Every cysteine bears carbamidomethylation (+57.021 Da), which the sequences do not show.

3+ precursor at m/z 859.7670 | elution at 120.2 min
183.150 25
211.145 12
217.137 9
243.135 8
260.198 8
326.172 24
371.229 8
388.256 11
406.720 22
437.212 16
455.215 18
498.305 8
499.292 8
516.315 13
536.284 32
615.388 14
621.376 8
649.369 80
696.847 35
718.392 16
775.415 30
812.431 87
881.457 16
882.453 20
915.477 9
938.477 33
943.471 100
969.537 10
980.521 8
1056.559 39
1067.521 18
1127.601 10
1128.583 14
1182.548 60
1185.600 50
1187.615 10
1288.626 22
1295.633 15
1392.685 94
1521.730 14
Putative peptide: HGLEVIYMIEPIDEYCVQQLK
Match confidence: 99%
Modified residues: only the fixed ones
Elemental formula: C116H181N27O35S2
Theoretical neutral mass: 2576.2655 Da
Explained intensity: 87%
Cleavages seen: 16 of 20
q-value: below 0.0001
Taxon: Mus musculus
Measured neutral mass: 2576.279 Da
Residues whose order the peaks leave open: H1-E4, L20-K21
Assigned peaks:
- 183.150: internal PI-CO
- 211.145: internal PI
- 243.135: internal LE
- 260.198: y2
- 326.172: internal PID
- 371.229: y3-NH3
- 388.256: y3
- 406.720: b7++
- 437.212: b4
- 455.215: internal EPID
- 498.305: y4-H2O
- 499.292: y4-NH3
- 516.315: y4
- 536.284: b5
- 615.388: y5
- 621.376: a6
- 649.369: b6
- 696.847: y11++
- 775.415: y6
- 812.431: b7
- 915.477: a8
- 938.477: y7
- 943.471: b8
- 1056.559: b9
- 1067.521: y8
- 1182.548: y9
- 1185.600: b10
- 1295.633: y10
- 1392.685: y11
- 1521.730: y12

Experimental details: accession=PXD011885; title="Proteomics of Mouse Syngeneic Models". Organism: Mus musculus. Sample conditions: strain: F9; tumor type: teratocarcinoma; extract: membrane-enriched fraction. Digestion was done with trypsin. MS/MS on Q Exactive, fragmentation by HCD.